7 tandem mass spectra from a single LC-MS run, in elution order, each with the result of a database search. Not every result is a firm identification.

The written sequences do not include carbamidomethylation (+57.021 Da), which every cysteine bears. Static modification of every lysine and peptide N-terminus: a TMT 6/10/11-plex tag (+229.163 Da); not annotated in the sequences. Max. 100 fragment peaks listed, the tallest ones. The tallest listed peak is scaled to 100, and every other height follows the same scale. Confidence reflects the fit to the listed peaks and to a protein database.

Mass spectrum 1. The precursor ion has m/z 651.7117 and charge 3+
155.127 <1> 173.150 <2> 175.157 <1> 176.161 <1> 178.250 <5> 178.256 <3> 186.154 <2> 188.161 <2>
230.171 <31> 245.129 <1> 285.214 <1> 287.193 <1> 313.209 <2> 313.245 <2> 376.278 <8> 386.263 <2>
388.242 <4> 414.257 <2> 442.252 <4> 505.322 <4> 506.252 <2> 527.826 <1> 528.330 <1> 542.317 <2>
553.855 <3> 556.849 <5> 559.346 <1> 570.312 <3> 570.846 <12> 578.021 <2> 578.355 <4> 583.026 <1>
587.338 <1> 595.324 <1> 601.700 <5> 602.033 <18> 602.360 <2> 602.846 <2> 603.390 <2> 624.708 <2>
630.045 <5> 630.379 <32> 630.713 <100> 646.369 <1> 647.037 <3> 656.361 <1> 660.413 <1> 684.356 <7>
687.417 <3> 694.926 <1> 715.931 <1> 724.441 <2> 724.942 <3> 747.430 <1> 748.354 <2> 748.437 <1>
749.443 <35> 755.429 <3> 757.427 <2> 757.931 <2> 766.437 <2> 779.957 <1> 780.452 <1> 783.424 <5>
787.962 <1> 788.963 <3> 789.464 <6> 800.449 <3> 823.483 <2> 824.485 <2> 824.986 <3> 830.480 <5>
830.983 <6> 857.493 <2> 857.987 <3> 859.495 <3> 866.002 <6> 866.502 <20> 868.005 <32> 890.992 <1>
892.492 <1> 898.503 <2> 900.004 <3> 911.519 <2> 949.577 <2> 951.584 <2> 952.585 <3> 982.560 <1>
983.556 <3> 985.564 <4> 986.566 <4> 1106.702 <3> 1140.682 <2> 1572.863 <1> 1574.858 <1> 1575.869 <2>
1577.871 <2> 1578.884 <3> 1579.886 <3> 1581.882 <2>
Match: M(ox)EQNVKPFEK
Estimated confidence: very likely, 90%
Monoisotopic mass: 1952.1010 Da; Mass error: +6.3 ppm; Backbone bonds with an ion: 8 of 9; Protein match: Uncharacterized protein (Dhaf_0837, B8FX14); Protein's organism: Desulfitobacterium hafniense; Measured neutral mass: 1952.113 Da
Identified fragments: 230.171 -> tag ion; 376.278 -> y1; 442.252 -> b2-CH4SO; 505.322 -> y2; 506.252 -> b2; 553.855 -> y5^2+; 570.312 -> b3-CH4SO; 602.846 -> b6^2+; 603.390 -> y6^2+; 630.379 -> precursor-CH4SO^3+; 660.413 -> y7^2+; 684.356 -> b4-CH4SO; 715.931 -> y8-NH3^2+; 724.441 -> y8^2+; 724.942 -> y8^2+ M+1; 748.354 -> b4; 749.443 -> y4; 779.957 -> y9-H2O^2+; 780.452 -> y9-NH3^2+; 783.424 -> b5-CH4SO; 788.963 -> y9^2+; 1106.702 -> y5; 1140.682 -> b6-CH4SO

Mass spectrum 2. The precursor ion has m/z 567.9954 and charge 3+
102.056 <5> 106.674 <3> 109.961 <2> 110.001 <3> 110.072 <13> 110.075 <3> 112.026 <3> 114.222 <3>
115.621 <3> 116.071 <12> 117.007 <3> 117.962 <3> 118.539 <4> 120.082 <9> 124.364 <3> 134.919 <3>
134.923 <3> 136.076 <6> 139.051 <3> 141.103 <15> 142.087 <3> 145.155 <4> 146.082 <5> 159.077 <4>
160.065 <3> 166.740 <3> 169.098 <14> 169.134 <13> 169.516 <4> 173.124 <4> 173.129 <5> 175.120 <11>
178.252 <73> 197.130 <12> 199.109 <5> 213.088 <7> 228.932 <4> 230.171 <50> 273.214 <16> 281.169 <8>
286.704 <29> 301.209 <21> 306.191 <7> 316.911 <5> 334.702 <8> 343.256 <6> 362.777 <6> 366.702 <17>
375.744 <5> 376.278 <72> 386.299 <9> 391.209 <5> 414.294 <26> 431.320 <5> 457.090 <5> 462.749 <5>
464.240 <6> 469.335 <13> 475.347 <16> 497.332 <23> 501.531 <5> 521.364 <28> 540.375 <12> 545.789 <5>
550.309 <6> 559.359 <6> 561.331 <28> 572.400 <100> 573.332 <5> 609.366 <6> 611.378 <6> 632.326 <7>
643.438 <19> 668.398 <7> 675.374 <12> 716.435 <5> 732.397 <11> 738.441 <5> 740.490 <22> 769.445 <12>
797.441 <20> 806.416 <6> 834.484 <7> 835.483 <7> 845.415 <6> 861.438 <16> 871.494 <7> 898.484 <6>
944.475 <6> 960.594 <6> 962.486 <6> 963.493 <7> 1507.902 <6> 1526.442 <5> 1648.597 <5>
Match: ALM(ox)NGETPAPVK
Estimated confidence: toss-up, 50%
Alternative assignments: AIM(ox)NGETPAPVK - toss-up, 50%
I/L variants: identical fragment masses.
Measured neutral mass: 1700.964 Da
Identified fragments (first sequence): 102.056 -> imm(E); 230.171 -> tag ion; 273.214 -> a1; 286.704 -> y3^2+; 301.209 -> b1; 376.278 -> y1; 386.299 -> a2; 414.294 -> b2; 475.347 -> y2; 497.332 -> b3-CH4SO; 561.331 -> b3; 572.400 -> y3; 611.378 -> b4-CH4SO; 643.438 -> y4; 668.398 -> b5-CH4SO; 675.374 -> b4; 732.397 -> b5; 740.490 -> y5; 797.441 -> b6-CH4SO; 861.438 -> b6; 898.484 -> b7-CH4SO; 944.475 -> b7-H2O; 962.486 -> b7; 963.493 -> b7 M+1

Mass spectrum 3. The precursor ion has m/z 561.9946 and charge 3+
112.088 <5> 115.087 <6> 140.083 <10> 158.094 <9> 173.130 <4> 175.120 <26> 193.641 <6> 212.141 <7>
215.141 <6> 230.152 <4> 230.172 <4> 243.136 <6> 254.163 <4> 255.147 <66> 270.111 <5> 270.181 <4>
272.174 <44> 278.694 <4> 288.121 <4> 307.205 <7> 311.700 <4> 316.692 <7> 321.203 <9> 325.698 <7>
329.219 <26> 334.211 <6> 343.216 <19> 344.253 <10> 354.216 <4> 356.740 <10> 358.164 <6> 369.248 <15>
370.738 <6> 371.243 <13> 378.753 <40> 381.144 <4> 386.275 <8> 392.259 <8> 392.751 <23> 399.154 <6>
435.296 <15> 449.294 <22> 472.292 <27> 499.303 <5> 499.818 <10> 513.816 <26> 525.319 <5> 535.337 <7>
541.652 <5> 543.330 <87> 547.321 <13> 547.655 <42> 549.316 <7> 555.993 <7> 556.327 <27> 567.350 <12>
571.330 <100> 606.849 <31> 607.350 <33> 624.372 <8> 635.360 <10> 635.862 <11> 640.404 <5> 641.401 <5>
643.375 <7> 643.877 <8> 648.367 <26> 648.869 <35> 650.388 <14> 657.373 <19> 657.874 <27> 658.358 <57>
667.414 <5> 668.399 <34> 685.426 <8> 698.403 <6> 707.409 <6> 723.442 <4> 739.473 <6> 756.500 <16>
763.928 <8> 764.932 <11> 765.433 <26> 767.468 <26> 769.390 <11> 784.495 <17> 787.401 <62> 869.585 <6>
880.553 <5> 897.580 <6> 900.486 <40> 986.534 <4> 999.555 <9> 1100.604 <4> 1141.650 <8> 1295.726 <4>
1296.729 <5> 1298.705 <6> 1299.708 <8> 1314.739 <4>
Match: RPTTVLEDATVPR
Estimated confidence: near certain, 99%
Monoisotopic mass: 1682.9518 Da; Mass error: +6.0 ppm; Backbone bonds with an ion: 11 of 12; Protein match: FAD linked oxidase domain protein (Dhaf_4518, B8FWM1); Protein's organism: Desulfitobacterium hafniense; Measured neutral mass: 1682.962 Da
Identified fragments: 112.088 -> imm(R-NH3); 158.094 -> y1-NH3; 175.120 -> y1; 193.641 -> b1^2+; 215.141 -> internal LE-CO; 230.172 -> tag ion; 243.136 -> internal LE; 254.163 -> y2-H2O; 255.147 -> y2-NH3; 270.111 -> internal DAT-H2O; 272.174 -> y2; 288.121 -> internal DAT; 334.211 -> b4-H2O^2+; 343.216 -> b4^2+; 354.216 -> y3-NH3; 358.164 -> internal LED; 371.243 -> y3; 386.275 -> b1; 392.751 -> b5^2+; 449.294 -> b6^2+; 472.292 -> y4; 513.816 -> b7^2+; 525.319 -> y5-H2O; 543.330 -> y5; 555.993 -> precursor-H2O^3+; 567.350 -> b3-NH3; 571.330 -> b8^2+; 606.849 -> b9^2+; 607.350 -> b9^2+ M+1; 648.367 -> b10-H2O^2+; 648.869 -> b10-H2O^2+ M+1; 657.373 -> b10^2+; 657.874 -> b10^2+ M+1; 658.358 -> y6; 667.414 -> b4-H2O; 668.399 -> b4-NH3; 685.426 -> b4; 756.500 -> a5; 767.468 -> b5-NH3; 769.390 -> y7-H2O; 784.495 -> b5; 787.401 -> y7; 869.585 -> a6; 880.553 -> b6-NH3; 897.580 -> b6; 900.486 -> y8; 999.555 -> y9; 1100.604 -> y10; 1141.650 -> b8; 1295.726 -> b10-H2O; 1296.729 -> b10-H2O M+1; 1298.705 -> y12; 1299.708 -> y12 M+1

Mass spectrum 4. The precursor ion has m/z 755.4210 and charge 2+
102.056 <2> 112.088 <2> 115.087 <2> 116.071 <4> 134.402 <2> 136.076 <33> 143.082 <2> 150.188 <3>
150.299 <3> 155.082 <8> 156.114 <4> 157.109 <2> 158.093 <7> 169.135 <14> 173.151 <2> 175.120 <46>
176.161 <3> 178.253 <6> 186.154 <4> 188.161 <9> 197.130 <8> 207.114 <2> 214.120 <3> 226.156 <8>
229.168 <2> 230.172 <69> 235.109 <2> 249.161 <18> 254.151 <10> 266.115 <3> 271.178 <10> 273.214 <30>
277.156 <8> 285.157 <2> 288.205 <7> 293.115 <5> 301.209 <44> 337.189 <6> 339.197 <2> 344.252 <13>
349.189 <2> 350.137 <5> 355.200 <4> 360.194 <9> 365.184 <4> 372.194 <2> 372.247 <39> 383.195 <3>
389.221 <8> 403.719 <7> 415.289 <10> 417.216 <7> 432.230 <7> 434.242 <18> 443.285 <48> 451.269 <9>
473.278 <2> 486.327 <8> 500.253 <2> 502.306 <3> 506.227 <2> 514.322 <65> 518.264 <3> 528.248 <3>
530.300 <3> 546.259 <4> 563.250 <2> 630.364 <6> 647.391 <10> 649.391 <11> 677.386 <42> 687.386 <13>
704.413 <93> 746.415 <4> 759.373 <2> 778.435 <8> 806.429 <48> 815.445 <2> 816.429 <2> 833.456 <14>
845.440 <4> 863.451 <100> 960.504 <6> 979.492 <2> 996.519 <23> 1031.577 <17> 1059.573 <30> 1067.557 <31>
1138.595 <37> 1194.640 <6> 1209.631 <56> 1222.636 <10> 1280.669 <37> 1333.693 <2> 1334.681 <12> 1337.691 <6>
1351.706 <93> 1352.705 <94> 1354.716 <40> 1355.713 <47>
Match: AAAAYEGPVYIR
Estimated confidence: near certain, 99%
Monoisotopic mass: 1508.8190 Da; Mass error: +5.6 ppm; Backbone bonds with an ion: 11 of 11; Protein match: Transketolase central region (Dhaf_4744, B8FYY7); Protein's organism: Desulfitobacterium hafniense; Measured neutral mass: 1508.827 Da
Identified fragments: 102.056 -> imm(E); 112.088 -> imm(R-NH3); 115.087 -> internal AA-CO; 136.076 -> imm(Y); 143.082 -> internal AA; 155.082 -> internal GP; 157.109 -> y1-H2O; 158.093 -> y1-NH3; 169.135 -> internal PV-CO; 175.120 -> y1; 197.130 -> internal PV; 207.114 -> internal AY-CO; 214.120 -> internal AAA; 230.172 -> tag ion; 235.109 -> internal AY; 249.161 -> internal YI-CO; 254.151 -> internal GPV; 271.178 -> y2-NH3; 273.214 -> a1; 277.156 -> internal YI; 288.205 -> y2; 293.115 -> internal YE; 301.209 -> b1; 344.252 -> a2; 350.137 -> internal YEG; 360.194 -> internal PVY; 372.247 -> b2; 383.195 -> internal EGPV; 415.289 -> a3; 417.216 -> internal GPVY; 434.242 -> y3-NH3; 443.285 -> b3; 451.269 -> y3; 473.278 -> internal PVYI; 486.327 -> a4; 514.322 -> b4; 630.364 -> y5-NH3; 647.391 -> y5; 649.391 -> a5; 677.386 -> b5; 687.386 -> y6-NH3; 704.413 -> y6; 746.415 -> precursor-H2O^2+; 778.435 -> a6; 806.429 -> b6; 815.445 -> y7-H2O; 816.429 -> y7-NH3; 833.456 -> y7; 845.440 -> b7-H2O; 863.451 -> b7; 960.504 -> b8; 979.492 -> y8-NH3; 996.519 -> y8; 1031.577 -> a9; 1059.573 -> b9; 1067.557 -> y9; 1138.595 -> y10; 1194.640 -> a10; 1209.631 -> y11; 1222.636 -> b10

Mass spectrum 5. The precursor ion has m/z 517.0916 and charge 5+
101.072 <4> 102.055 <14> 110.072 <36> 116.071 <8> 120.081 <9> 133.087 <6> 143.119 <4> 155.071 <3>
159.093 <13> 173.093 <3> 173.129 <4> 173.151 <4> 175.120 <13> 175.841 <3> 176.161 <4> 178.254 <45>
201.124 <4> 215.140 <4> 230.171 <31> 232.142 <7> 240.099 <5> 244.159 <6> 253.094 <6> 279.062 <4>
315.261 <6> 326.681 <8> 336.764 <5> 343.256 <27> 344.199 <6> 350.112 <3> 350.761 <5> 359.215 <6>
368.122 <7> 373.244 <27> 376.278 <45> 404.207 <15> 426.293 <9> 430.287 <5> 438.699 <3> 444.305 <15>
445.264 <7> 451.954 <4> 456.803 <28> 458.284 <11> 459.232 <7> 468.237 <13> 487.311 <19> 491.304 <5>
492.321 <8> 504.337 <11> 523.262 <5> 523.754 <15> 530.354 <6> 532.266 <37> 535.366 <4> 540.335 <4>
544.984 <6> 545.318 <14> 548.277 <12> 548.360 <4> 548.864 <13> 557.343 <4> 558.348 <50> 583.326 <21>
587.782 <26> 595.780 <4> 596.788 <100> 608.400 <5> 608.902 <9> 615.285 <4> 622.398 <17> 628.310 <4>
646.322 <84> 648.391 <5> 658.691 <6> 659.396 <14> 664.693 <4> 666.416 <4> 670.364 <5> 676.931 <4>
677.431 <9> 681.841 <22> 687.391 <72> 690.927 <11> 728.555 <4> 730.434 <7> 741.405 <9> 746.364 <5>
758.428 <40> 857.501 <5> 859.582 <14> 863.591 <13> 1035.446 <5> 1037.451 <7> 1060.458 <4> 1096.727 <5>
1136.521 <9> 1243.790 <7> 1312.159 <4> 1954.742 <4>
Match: LKPDALFHHDDWGSQK
Estimated confidence: near certain, 99%
Monoisotopic mass: 2580.4057 Da; Mass error: +6.1 ppm; Backbone bonds with an ion: 12 of 15; Protein match: Uroporphyrinogen decarboxylase (URO-D) domain-containing protein (Dhaf_4610, B8FXL0); Protein's organism: Desulfitobacterium hafniense; Measured neutral mass: 2580.422 Da
Identified fragments: 101.072 -> imm(Q); 110.072 -> imm(H); 120.081 -> imm(F); 159.093 -> imm(W); 230.171 -> tag ion; 244.159 -> y2-NH3^2+; 315.261 -> a1; 343.256 -> b1; 350.761 -> b2^2+; 368.122 -> internal HDD; 376.278 -> y1; 456.803 -> b4^2+; 487.311 -> y2-NH3; 492.321 -> b5^2+; 504.337 -> y2; 544.984 -> b10^3+; 548.864 -> b6^2+; 583.326 -> b11^3+; 622.398 -> b7^2+; 648.391 -> y4; 690.927 -> b8^2+; 1096.727 -> b6; 1243.790 -> b7

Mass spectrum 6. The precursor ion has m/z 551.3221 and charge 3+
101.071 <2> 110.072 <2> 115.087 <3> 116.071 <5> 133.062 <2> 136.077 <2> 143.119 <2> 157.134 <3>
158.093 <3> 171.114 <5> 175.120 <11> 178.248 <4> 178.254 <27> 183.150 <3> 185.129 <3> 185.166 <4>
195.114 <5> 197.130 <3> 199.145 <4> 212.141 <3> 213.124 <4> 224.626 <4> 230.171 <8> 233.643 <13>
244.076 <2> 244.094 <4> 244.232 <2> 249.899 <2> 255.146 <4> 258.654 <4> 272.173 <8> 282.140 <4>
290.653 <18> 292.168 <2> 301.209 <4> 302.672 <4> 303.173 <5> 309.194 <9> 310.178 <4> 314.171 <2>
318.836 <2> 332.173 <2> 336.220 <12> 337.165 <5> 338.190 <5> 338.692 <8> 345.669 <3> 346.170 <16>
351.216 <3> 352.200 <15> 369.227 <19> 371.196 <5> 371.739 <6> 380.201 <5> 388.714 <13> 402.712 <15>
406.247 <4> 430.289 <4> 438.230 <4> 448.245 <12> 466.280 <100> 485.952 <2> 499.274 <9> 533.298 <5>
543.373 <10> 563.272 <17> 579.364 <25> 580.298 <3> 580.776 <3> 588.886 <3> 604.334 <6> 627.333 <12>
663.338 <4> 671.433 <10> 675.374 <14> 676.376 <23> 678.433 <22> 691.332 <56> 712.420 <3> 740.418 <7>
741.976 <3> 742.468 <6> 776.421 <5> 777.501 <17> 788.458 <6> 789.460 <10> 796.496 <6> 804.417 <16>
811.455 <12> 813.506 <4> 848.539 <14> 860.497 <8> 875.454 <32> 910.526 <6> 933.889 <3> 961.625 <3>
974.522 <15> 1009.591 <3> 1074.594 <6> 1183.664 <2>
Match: AM(ox)DQIAVVIPPPR
Estimated confidence: near certain, 99%
Monoisotopic mass: 1650.9330 Da; Mass error: +6.9 ppm; Backbone bonds with an ion: 12 of 12; Protein match: Pseudouridine synthase (Dhaf_4022, B8FT16); Protein's organism: Desulfitobacterium hafniense; Measured neutral mass: 1650.944 Da
Identified fragments: 101.071 -> imm(Q); 143.119 -> internal AV-CO; 157.134 -> internal IA-CO; 158.093 -> y1-NH3; 171.114 -> internal AV; 175.120 -> y1; 185.129 -> internal IA; 195.114 -> internal PP; 199.145 -> internal VV; 230.171 -> tag ion; 233.643 -> y4^2+; 244.094 -> internal DQ; 255.146 -> y2-NH3; 272.173 -> y2; 292.168 -> internal PPP; 301.209 -> b1; 351.216 -> y3-H2O; 352.200 -> y3-NH3; 369.227 -> y3; 448.245 -> b2; 466.280 -> y4; 499.274 -> b3-CH4SO; 563.272 -> b3; 579.364 -> y5; 627.333 -> b4-CH4SO; 663.338 -> a4; 676.376 -> y12^2+; 678.433 -> y6; 691.332 -> b4; 740.418 -> b5-CH4SO; 776.421 -> a5; 777.501 -> y7; 804.417 -> b5; 811.455 -> b6-CH4SO; 848.539 -> y8; 875.454 -> b6; 910.526 -> b7-CH4SO; 961.625 -> y9; 974.522 -> b7; 1009.591 -> b8-CH4SO

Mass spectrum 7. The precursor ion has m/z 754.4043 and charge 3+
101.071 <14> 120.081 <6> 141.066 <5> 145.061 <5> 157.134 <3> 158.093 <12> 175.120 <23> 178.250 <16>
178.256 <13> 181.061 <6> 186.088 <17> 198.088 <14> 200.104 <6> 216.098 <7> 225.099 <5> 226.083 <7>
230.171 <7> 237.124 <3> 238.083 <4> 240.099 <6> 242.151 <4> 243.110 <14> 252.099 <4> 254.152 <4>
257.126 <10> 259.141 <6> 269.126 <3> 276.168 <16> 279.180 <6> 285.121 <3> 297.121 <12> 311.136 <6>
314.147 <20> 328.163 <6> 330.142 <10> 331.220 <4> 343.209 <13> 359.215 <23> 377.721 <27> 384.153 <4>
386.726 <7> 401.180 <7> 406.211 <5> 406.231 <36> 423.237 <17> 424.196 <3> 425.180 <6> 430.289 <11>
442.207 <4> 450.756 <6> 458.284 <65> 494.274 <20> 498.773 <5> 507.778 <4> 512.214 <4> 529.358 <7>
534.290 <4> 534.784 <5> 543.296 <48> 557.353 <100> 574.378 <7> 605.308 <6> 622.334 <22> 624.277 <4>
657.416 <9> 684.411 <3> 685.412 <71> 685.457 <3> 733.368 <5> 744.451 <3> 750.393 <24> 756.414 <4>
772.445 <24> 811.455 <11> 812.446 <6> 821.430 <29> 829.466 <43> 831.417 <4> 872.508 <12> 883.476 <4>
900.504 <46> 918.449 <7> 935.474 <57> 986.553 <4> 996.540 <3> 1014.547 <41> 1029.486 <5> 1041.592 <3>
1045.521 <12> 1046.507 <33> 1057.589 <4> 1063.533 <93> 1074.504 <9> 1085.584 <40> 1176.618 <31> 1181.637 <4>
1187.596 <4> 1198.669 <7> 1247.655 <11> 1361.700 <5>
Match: EVVQSGANAIQNAQQAFTR
Estimated confidence: near certain, 99%
Monoisotopic mass: 2260.1763 Da; Mass error: +6.5 ppm; Backbone bonds with an ion: 18 of 18; Protein match: Methyl-accepting chemotaxis sensory transducer (Dhaf_4362, B8FVG5); Protein's organism: Desulfitobacterium hafniense; Measured neutral mass: 2260.191 Da
Identified fragments: 101.071 -> imm(Q); 120.081 -> imm(F); 145.061 -> internal SG; 158.093 -> y1-NH3; 175.120 -> y1; 186.088 -> internal AN; 198.088 -> internal QS-H2O; 200.104 -> internal AQ; 216.098 -> internal QS; 230.171 -> tag ion; 242.151 -> internal IQ; 243.110 -> internal QN; 257.126 -> internal QQ; 259.141 -> y2-NH3; 276.168 -> y2; 314.147 -> internal QNA; 328.163 -> internal AQQ; 330.142 -> internal SGAN; 331.220 -> a1; 359.215 -> b1; 406.211 -> y3-NH3; 423.237 -> y3; 430.289 -> a2; 442.207 -> internal QNAQ; 458.284 -> b2; 494.274 -> y4; 529.358 -> a3; 557.353 -> b3; 605.308 -> y5-NH3; 622.334 -> y5; 657.416 -> a4; 685.412 -> b4; 733.368 -> y6-NH3; 744.451 -> a5; 750.393 -> y6; 772.445 -> b5; 811.455 -> b6-H2O; 812.446 -> b6-NH3; 821.430 -> y7; 829.466 -> b6; 872.508 -> a7; 883.476 -> b7-NH3; 900.504 -> b7; 918.449 -> y8-NH3; 935.474 -> y8; 986.553 -> a8; 996.540 -> b8-H2O; 1014.547 -> b8; 1045.521 -> y9-H2O; 1046.507 -> y9-NH3; 1057.589 -> a9; 1063.533 -> y9; 1085.584 -> b9; 1176.618 -> y10; 1181.637 -> b10-NH3; 1198.669 -> b10; 1247.655 -> y11; 1361.700 -> y12

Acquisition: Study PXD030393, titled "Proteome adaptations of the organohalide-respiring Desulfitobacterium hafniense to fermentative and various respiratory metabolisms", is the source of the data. The sample is from Desulfitobacterium hafniense DCB-2. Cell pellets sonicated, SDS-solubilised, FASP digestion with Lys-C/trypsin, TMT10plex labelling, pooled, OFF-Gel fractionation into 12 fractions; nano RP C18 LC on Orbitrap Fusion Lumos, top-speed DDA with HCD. Sample details: strain: DCB-2; material: cells; extract: OFF-Gel peptide fraction; fraction: 08. The protein sample was treated with trypsin for digestion. Spectra were recorded on Orbitrap Fusion Lumos using HCD fragmentation.